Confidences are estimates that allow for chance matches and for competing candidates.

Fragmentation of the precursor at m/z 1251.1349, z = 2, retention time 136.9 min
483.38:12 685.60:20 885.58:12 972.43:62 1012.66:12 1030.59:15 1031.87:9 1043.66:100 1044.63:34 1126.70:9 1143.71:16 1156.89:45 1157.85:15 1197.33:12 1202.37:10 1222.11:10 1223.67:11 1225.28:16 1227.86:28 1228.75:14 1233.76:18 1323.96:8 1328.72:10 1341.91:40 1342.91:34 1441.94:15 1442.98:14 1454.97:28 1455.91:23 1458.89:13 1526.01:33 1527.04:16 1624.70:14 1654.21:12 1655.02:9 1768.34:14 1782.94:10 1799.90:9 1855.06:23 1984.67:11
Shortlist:
* ATSNIC[Carbamidomethyl]SNQALNALASSIAMSALGK[Label:13C(6)15N(2)] (99%)
Modifications: carbamidomethylation on C6 and a heavy SILAC label on K25
Precursor error: +1.9 ppm
Intensity explained: 83%
Bond coverage: 13 of 24
Order taken from the database: A1-C6, S17-I18, A19-M20, S21-K25
Marked peaks:
483.38: y5
685.60: y7
885.58: y9
972.43: y10
1043.66: y11
1156.89: y12
1227.86: y13
1341.91: y14
1454.97: y15
1526.01: y16
1654.21: y17
1768.34: y18
1855.06: y19
1458.89: b14
1323.96: y14-H2O
1030.59: b10-NH3
1143.71: b11-NH3
1328.72: b13-NH3
1441.94: b14-NH3
1799.90: b18-NH3
1044.63: y11 isotope
1157.85: y12 isotope
1228.75: y13 isotope
1342.91: y14 isotope
1442.98: b14-NH3 isotope
1455.91: y15 isotope
1527.04: y16 isotope
1655.02: y17 isotope

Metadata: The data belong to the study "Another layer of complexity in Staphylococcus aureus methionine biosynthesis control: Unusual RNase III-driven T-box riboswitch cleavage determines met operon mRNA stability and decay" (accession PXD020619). The sample originates from Staphylococcus aureus subsp. aureus str. Newman. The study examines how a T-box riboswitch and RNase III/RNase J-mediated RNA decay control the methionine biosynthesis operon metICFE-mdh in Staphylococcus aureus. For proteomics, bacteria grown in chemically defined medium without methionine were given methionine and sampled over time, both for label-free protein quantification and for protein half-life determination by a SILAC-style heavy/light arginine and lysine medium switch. Proteolysis was carried out with trypsin. For these spectra the fragmentation method was CID. Fragment tolerance: 0.5 m/z.